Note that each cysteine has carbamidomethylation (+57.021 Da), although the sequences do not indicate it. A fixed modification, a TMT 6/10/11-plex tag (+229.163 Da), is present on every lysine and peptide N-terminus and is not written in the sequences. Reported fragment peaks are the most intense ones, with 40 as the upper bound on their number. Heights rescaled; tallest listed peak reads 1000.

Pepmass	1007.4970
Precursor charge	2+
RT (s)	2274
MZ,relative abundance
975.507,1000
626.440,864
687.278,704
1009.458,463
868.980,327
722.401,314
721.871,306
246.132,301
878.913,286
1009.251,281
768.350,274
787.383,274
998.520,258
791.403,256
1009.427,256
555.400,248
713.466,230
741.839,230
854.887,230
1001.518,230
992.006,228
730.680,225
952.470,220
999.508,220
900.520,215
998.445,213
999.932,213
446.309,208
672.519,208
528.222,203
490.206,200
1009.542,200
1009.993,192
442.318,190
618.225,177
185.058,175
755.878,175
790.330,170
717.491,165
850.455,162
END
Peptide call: LVLASPETATDM(+15.99)DYSR
Estimated confidence: probable, 90%
Mods: oxidation on M12
Molecular formula: C83[13C]4H141N20[15N]O31S
Error: -6.6 ppm
Intensity explained: 20%
Bonds covered: 5 of 15
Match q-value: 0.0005
Assigned peaks: y(5) = 687.278, b(2) +LV = 442.318, b(3) +L = 555.400, b(4) +A = 626.440, b(5) +S = 713.466

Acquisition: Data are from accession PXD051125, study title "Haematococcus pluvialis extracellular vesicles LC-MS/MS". EVs isolated from culture medium; proteins extracted with an exosome protein kit, reduced with DTT, alkylated with iodoacetamide, trypsin digested, C18 desalted, TMT labelled, HPLC fractionated, LC-MS/MS, MaxQuant. Experimental condition: organism: Haematococcus pluvialis; material: extracellular vesicles from culture medium; treatment: high light (350 µmol/m2/s) and sodium acetate (45 mM) stress; extract: exosome protein extraction kit, tryptic peptides; method: TMT labelling, HPLC fractionation, LC-MS/MS. Digestion protease: trypsin.